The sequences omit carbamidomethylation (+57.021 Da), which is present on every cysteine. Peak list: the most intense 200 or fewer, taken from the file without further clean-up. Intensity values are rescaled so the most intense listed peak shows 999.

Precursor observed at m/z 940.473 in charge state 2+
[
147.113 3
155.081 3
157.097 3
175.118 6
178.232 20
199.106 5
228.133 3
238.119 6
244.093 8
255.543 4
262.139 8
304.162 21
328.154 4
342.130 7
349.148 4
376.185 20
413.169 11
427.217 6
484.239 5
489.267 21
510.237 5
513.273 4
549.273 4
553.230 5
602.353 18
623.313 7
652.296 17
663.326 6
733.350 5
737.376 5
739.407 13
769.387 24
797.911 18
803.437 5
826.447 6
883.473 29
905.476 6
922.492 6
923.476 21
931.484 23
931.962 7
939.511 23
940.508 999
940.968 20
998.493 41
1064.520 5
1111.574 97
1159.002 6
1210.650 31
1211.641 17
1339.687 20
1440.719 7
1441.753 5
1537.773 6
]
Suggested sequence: VGEGPTEVLDGSHLLNDK 99%
Calculated mass: 1878.9323 Da
Matched intensity: 26%
Backbone bonds with an ion: 16 of 17
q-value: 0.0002
Protein: Diphosphomevalonate decarboxylase (LOC113499532, A0A7E5W5D7)
Location: 361-378
Observed mass: 1878.931 Da
Peak identities:
147.113 y(1)
155.081 internal GP
157.097 b(2)
199.106 internal PT
228.133 internal LN
244.093 internal GEG
262.139 y(2)
376.185 y(3)
427.217 internal PTEV
489.267 y(4)
602.353 y(5)
652.296 b(7)-H2O
739.407 y(6)
769.387 b(8)
797.911 y(15)++
826.447 y(7)
883.473 y(8)
931.484 precursor-H2O++
931.962 precursor-NH3++
998.493 y(9)
1111.574 y(10)
1210.650 y(11)
1339.687 y(12)
1440.719 y(13)
1537.773 y(14)

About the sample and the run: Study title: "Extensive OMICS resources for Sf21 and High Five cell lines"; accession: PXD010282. Species in the dataset: Spodoptera frugiperda and Trichoplusia ni. Experimental condition: strain: High Five; material: cells; extract: tryptic peptides, high pH reversed-phase prefractionated; method: MaxQuant Andromeda peak list, HCD FTMS. The protease here was trypsin. Processing: isotope clusters collapsed and converted to charge 1; other peaks left as measured.